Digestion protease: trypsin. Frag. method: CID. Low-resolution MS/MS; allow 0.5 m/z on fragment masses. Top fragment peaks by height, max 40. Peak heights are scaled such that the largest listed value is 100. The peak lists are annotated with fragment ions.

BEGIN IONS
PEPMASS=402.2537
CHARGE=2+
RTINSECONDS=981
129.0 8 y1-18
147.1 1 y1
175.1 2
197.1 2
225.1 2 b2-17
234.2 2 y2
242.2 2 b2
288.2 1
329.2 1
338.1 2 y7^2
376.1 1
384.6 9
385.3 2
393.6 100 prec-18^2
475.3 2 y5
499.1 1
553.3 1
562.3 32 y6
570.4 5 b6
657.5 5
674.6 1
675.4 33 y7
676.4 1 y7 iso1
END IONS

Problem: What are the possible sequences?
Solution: KLSGAISK
Chance of being right: 0.99

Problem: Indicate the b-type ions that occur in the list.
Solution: b2 and b6.